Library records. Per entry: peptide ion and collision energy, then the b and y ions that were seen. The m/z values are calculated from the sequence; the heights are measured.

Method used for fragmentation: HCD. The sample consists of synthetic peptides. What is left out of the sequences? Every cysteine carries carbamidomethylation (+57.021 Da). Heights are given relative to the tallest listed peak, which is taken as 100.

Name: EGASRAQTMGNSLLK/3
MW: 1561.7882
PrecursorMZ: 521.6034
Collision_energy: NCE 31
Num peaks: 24
147.11 16 y1
187.07 4 b2
187.14 2 y3++
258.11 1 b3
260.20 14 y2
287.68 1 y5++
350.67 1 b7++
373.28 4 y3
381.71 4 y7++
401.20 1 b8++
460.31 9 y4
501.24 1 b5
574.36 9 y5
609.83 7 y11++
631.38 100 y6
653.35 19 y12++
688.87 15 y13++
700.34 3 b7
717.38 18 y14++
762.42 35 y7
801.38 2 b8
863.47 24 y8
991.52 1 y9
1062.56 1 y10

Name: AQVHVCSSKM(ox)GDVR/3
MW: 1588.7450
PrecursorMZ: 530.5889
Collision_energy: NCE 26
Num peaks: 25
175.12 3 y1
200.10 35 b2
274.19 100 y2
297.14 2 y5++
299.17 8 b3
361.19 3 y6++
436.23 7 b4
446.24 5 y4
448.22 1 y8++
499.25 3 b9++
528.23 10 y9++
535.30 7 b5
577.77 16 y10++
593.27 11 y5
646.30 49 y11++
658.79 89 b12++
695.33 3 b6
695.83 53 y12++
708.32 1 b13++
721.37 3 y6
782.36 1 b7
869.39 5 b8
997.49 5 b9
1055.46 2 y9
1154.53 1 y10

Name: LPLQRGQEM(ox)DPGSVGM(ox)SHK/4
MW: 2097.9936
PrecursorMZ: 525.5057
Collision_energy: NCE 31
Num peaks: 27
147.11 11 y1
211.14 23 b2
284.17 7 y2
288.13 17 y5++
324.23 2 b3
337.67 19 y6++
371.20 8 y3
381.18 14 y7++
409.69 3 y8++
458.22 83 y9++
461.76 4 b8++
515.73 6 y10++
518.24 10 y4
575.26 100 y5
592.79 73 b10++
630.29 21 y17+++
641.32 25 b11++
662.64 51 y18+++
669.83 17 b12++
674.33 31 y6
713.34 12 b13++
761.36 20 y7
791.39 4 b15++
818.38 15 y8
888.39 3 y16++
915.44 17 y9
1184.57 6 b10

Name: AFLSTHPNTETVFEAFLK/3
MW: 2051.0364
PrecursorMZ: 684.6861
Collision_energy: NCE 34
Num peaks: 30
147.11 34 y1
219.11 100 b2
260.20 38 y2
332.20 9 b3
377.71 2 y6++
407.27 26 y3
419.23 2 b4
478.30 39 y4
600.29 3 b11++
607.34 25 y5
657.34 9 b6
698.36 9 y12++
754.41 68 y6
766.89 11 y13++
817.41 5 y14++
853.48 21 y7
860.93 18 y15++
917.47 30 y16++
953.47 2 b17++
954.53 30 y8
969.48 3 b9
991.01 3 y17++
1083.57 10 y9
1098.52 7 b10
1184.62 11 y10
1199.57 7 b11
1298.64 9 b12
1298.66 9 y11
1395.72 60 y12
1574.75 5 b14

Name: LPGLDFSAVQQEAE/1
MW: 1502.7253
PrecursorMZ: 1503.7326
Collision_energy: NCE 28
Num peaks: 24
148.06 1 y1
211.14 2 b2
219.10 2 y2
268.17 8 b3
348.14 1 y3
381.25 4 b4
476.20 8 y4
496.28 18 b5
604.26 17 y5
643.34 18 b6
703.33 6 y6
730.38 20 b7
774.36 4 y7
801.41 49 b8
861.39 9 y8
900.48 100 b9
1008.46 9 y9
1028.54 52 b10
1123.49 2 y10
1156.60 36 b11
1285.64 44 b12
1293.60 7 y12
1356.68 27 b13
1390.65 22 y13

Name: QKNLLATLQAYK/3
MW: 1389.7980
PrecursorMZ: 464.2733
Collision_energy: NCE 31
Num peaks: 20
147.11 35 y1
242.65 3 b4++
255.14 1 y4++
257.16 3 b2
299.19 4 b5++
310.18 33 y2
334.71 2 b6++
362.21 5 y6++
371.20 9 b3
381.21 50 y3
484.29 27 b4
509.27 54 y4
597.37 6 b5
622.36 56 y5
622.85 1 b11++
668.41 7 b6
723.40 74 y6
769.46 3 b7
794.44 100 y7
907.52 3 y8

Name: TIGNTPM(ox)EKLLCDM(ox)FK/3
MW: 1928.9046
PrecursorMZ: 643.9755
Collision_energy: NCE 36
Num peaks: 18
147.11 37 y1
215.14 64 b2
272.16 6 b3
294.18 32 y2
386.20 5 b4
441.22 33 y3
556.24 7 y4
673.81 7 y10++
716.27 39 y5
722.34 100 y11++
772.86 28 y12++
818.87 5 b14++
829.36 45 y6
858.39 42 y14++
942.44 43 y7
1070.54 27 y8
1199.58 8 y9
1443.67 8 y11

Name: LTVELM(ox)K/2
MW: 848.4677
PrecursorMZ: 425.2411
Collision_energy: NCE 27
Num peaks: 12
147.11 4 y1
215.14 43 b2
294.15 18 y2
314.21 1 b3
318.18 6 y5++
368.70 4 y6++
407.23 26 y3
443.25 4 b4
536.27 37 y4
556.33 1 b5
635.34 100 y5
736.39 62 y6

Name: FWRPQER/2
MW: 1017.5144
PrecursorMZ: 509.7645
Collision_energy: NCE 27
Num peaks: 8
175.12 74 y1
334.15 22 b2
343.19 11 y5++
436.23 6 y6++
490.26 47 b3
529.27 100 y4
715.37 12 b5
844.41 60 b6

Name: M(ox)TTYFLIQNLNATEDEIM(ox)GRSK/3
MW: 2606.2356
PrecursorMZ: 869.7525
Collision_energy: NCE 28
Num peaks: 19
147.11 10 y1
249.09 77 b2
350.14 20 b3
591.28 12 y10++
683.82 8 y12++
773.35 9 b6
797.38 24 y14++
836.43 16 y7
861.41 100 y15++
886.44 18 b7
917.95 75 y16++
974.49 67 y17++
1048.03 77 y18++
1080.50 12 y9
1129.56 53 y19++
1180.08 36 y20++
1181.55 25 y10
1366.63 20 y12
1479.71 13 y13

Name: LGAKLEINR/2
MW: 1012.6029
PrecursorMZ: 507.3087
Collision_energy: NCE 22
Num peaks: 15
171.11 21 b2
175.12 14 y1
242.15 8 b3
289.16 11 y2
370.24 26 b4
386.74 36 y6++
402.25 26 y3
422.26 52 y7++
450.77 80 y8++
483.33 28 b5
531.29 66 y4
612.37 17 b6
644.37 100 y5
772.47 16 y6
839.50 8 b8